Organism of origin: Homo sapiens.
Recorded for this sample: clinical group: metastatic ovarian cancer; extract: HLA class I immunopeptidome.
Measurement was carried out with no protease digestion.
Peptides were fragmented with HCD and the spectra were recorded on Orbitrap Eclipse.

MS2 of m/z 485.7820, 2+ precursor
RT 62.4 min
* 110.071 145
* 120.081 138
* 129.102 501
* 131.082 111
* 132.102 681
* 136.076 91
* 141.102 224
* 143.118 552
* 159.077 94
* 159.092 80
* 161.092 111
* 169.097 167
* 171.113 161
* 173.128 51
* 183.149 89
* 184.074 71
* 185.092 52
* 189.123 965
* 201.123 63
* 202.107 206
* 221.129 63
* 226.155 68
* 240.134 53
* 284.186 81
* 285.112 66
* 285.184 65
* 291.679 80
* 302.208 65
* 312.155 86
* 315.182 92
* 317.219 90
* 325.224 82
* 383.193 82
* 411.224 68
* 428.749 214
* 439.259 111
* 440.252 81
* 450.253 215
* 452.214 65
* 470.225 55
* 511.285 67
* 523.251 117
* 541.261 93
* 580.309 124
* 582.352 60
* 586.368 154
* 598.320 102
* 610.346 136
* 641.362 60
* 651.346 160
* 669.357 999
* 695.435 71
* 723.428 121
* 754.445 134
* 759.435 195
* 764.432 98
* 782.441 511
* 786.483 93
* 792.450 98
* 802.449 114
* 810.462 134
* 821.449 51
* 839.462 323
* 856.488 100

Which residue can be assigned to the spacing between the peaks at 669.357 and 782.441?
gap=113.084; residue=leucine or isoleucine (L/I); residue mass=113.084

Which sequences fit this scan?
- KPVDASALGL | firm

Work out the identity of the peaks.
131.082	internal AS-CO
132.102	y(1)
159.077	internal AS
171.113	y(2)-H2O
189.123	y(2)
226.155	b(2)
302.208	y(3)
312.155	internal PVD
325.224	b(3)
383.193	internal PVDA
440.252	b(4)
470.225	internal PVDAS
511.285	b(5)
541.261	internal PVDASA
580.309	b(6)-H2O
598.320	b(6)
641.362	a(7)
651.346	b(7)-H2O
669.357	b(7)
754.445	a(8)
764.432	b(8)-H2O
782.441	b(8)
821.449	b(9)-H2O
839.462	b(9)

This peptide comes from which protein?
Bromodomain-containing protein 2 (BRD2, P25440), residues 374 to 383.

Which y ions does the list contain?
y1, y2 and y3.

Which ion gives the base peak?
m/z 669.357 is b(7): the first 7 residues (KPVDASA), charge 1+.